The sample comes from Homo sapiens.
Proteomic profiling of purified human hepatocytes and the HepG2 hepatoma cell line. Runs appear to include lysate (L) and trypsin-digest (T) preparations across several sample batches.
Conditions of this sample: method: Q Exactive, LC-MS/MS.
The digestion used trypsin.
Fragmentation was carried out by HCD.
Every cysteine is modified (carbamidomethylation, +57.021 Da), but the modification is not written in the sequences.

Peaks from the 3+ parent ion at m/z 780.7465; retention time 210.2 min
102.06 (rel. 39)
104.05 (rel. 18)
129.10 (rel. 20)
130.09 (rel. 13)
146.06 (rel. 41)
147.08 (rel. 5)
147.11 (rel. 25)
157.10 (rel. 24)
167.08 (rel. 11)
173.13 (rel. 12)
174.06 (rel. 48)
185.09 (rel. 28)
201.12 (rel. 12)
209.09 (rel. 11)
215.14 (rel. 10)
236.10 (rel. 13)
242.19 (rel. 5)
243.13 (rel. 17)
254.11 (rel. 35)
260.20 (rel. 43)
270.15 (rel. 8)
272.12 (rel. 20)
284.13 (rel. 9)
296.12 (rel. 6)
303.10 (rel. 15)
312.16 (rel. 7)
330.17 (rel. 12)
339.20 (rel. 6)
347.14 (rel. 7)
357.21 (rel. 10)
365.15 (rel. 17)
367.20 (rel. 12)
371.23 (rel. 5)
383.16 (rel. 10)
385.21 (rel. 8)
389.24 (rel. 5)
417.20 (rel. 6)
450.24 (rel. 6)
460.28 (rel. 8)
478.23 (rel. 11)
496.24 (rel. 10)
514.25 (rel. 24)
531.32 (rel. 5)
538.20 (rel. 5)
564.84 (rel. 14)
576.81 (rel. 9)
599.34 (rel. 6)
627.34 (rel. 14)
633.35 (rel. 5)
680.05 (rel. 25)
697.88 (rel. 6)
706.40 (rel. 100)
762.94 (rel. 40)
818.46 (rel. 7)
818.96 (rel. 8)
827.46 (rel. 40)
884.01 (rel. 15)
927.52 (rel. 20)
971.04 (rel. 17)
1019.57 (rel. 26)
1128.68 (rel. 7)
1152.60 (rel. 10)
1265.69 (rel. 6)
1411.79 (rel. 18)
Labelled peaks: 147.11 (y1 +K) | 260.20 (y2 +L) | 389.24 (y3 +E) | 460.28 (y4 +A) | 531.32 (y5 +A) | 1128.68 (y10) | 564.84 (y10²⁺) | 1411.79 (y13 +PAD) | 706.40 (y13²⁺) | 762.94 (y14²⁺ +L) | 827.46 (y15²⁺ +E) | 884.01 (y16²⁺ +L) | 927.52 (y17²⁺ +S) | 971.04 (y18²⁺ +S) | 1019.57 (y19²⁺ +P) | 680.05 (y19³⁺) | 174.06 (b1 +(+42.01)-M) | 303.10 (b2 +E) | 129.10 (y1-H2O) | 130.09 (y1-NH3) | 242.19 (y2-H2O) | 371.23 (y3-H2O) | 697.88 (y13-NH3²⁺) | 818.46 (y15-H2O²⁺) | 818.96 (y15-NH3²⁺) | 146.06 (a1) | 157.10 (PS-CO internal) | 167.08 (PS-H2O internal) | 173.13 (SL-CO internal) | 185.09 (PS internal) | 201.12 (SL internal) | 215.14 (LE-CO internal) | 243.13 (LE internal) | 254.11 (PSS-H2O internal) | 272.12 (PSS internal) | 284.13 (PAD internal) | 312.16 (SLE-H2O internal) | 330.17 (SLE internal) | 385.21 (PSSL internal) | 417.20 (SSLE internal) | 514.25 (PSSLE internal) | 627.34 (PSSLEL internal) | 102.06 (imm. E) | 104.05 (imm. M)
Peptide call: (+42.01)-MEPSSLELPADTVQRIAAELK
Probability: 0.99
Chemical formula: C101H170N26O35S | Calculated monoisotopic mass: 2339.2043 Da | Cleavages seen: 14 of 20 | From protein: Kynureninase (KYNU, Q16719) | Protein's organism: Homo sapiens | Precursor neutral mass: 2339.218 Da